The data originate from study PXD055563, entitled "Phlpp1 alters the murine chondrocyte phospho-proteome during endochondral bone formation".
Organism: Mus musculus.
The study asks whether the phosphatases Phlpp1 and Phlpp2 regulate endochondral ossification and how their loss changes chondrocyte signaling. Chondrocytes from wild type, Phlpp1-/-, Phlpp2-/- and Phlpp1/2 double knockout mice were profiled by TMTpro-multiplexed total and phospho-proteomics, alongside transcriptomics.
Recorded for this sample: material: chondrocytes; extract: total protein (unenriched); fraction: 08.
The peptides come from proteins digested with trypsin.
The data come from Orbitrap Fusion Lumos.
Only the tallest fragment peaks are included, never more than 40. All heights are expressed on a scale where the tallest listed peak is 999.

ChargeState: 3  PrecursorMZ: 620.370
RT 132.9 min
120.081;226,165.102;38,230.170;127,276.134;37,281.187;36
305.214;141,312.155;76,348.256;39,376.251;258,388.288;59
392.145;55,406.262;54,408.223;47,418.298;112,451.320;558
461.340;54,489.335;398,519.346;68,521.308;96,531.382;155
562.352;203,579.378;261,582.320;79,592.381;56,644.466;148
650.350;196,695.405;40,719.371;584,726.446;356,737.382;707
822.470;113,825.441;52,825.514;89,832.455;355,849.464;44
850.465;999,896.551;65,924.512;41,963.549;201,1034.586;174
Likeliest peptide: [+304.2071]-CIESLIAVFQK[+304.2071]
Confidence: very strong, 99%
Molecular formula: C73[13C]14H145N15[15N]4O22S
Theoretical neutral mass: 1858.0883 Da
Intensity explained: 73%
Bonds covered: 10 of 10
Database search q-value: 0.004
Protein: Protein S100-A11 (S100a11, P50543)
Taxon: Mus musculus
Order not shown by the fragments: none
Annotated peaks:
120.081;226 imm. F,165.102;38 ?,230.170;127 ?,276.134;37 internal FQ,281.187;36 ?
305.214;141 whole tag,312.155;76 ?,348.256;39 ?,376.251;258 ?,388.288;59 ?
392.145;55 ?,406.262;54 ?,408.223;47 b1,418.298;112 ?,451.320;558 y1
461.340;54 ?,489.335;398 ?,519.346;68 ?,521.308;96 b2,531.382;155 ?
562.352;203 y2-NH3,579.378;261 y2,582.320;79 ?,592.381;56 ?,644.466;148 ?
650.350;196 b3,695.405;40 ?,719.371;584 b4-H2O,726.446;356 y3,737.382;707 b4
822.470;113 a5,825.441;52 ?,825.514;89 y4,832.455;355 b5-H2O,849.464;44 ?
850.465;999 b5,896.551;65 y5,924.512;41 ?,963.549;201 b6,1034.586;174 b7